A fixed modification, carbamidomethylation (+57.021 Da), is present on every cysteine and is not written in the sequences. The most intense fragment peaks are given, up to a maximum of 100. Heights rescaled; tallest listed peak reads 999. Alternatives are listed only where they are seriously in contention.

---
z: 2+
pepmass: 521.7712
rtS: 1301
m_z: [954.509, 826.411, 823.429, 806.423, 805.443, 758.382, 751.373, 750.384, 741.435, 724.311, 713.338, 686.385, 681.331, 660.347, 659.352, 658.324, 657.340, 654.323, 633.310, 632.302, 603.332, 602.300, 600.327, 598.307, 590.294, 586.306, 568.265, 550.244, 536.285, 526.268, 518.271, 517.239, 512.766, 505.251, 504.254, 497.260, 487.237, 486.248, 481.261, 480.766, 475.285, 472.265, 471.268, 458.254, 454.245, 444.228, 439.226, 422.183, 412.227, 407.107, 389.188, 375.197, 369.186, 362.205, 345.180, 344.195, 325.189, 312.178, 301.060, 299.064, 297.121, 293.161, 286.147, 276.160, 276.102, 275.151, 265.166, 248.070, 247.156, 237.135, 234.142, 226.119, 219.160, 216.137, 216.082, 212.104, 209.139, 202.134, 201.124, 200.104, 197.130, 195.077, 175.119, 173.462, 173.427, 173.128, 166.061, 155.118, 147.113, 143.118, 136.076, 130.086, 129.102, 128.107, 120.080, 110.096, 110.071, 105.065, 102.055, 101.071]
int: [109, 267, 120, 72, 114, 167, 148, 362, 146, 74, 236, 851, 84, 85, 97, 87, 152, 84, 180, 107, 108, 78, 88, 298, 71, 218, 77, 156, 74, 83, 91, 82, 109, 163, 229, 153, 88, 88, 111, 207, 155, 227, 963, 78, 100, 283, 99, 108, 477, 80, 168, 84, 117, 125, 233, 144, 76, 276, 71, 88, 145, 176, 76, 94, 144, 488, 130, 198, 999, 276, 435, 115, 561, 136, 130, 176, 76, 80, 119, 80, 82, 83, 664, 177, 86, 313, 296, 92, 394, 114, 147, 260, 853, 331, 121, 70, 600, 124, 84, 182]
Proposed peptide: (ac)-LHM(ox)QLQSK, probability 90%
Modifications: acetylation on the N-terminus and oxidation on M3
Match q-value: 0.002
Order not fixed by the main ion series: M3-Q4
Identified fragments: 129.102 [y1-H2O], 686.385 [y6-CH4SO], 110.071 [Imm-H], 275.151 [b2-H2O], 412.227 [y7-CH4SO++], 234.142 [y2], 147.113 [y1], 750.384 [y6], 128.107 [a1], 444.228 [y7++], 130.086 [y1-NH3], 345.180 [y3-NH3], 504.254 [b4-CH4SO], 101.071 [Imm-Q], 293.161 [b2], 389.188 [internal M(ox)QL], 550.244 [b4-H2O], 475.285 [y4], 344.195 [y3-H2O], 216.137 [y2-H2O], 265.166 [a2], 362.205 [y3], 512.766 [prec-H2O++], 422.183 [b3-H2O], 681.331 [b5], 458.254 [y4-NH3], 568.265 [b4]

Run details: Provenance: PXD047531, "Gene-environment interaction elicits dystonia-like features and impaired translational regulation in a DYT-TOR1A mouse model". Material from Mus musculus was analysed. Recorded for this sample: material: cerebral cortex; treatment: naive (no nerve injury); fraction: 5. Peptides were produced with trypsin as the protease. Fragmentation by HCD; spectra measured on Orbitrap Fusion.